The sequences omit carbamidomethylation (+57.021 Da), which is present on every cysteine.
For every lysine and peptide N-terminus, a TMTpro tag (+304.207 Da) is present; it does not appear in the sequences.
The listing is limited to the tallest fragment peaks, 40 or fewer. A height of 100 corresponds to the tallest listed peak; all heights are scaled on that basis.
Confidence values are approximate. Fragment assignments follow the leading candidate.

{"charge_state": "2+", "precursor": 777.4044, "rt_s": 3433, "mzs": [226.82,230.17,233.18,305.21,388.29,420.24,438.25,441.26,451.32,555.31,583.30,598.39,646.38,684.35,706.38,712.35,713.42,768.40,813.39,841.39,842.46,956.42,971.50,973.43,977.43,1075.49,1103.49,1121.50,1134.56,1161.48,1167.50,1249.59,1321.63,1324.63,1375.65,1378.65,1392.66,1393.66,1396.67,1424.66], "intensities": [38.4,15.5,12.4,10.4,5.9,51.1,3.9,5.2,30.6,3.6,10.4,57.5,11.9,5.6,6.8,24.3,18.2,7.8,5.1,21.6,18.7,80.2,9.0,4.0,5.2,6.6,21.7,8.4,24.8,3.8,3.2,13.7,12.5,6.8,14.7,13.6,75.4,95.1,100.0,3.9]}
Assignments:
451.32	y1 +K
598.39	y2 +F
713.42	y3 +D
842.46	y4 +E
971.50	y5 +E
1134.56	y6 +Y
420.24	b1 +D
583.30	b2 +Y
712.35	b3 +E
841.39	b4 +E
956.42	b5 +D
1103.49	b6 +F
555.31	a2
684.35	a3
813.39	a4
1075.49	a6
768.40	prec-H2O 2+
305.21	intact tag
Peptide candidates: {"DYEEDFK": "99%"}
Calculated mass: 1552.7906 Da
Error: +2.3 ppm
Share of listed intensity explained: 47%
Bond coverage: 6 of 6
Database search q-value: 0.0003
Observed mass: 1552.794 Da
Stretches of unproven order: none

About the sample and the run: Cleavage enzyme: trypsin. Instrument of acquisition: Orbitrap Fusion Lumos.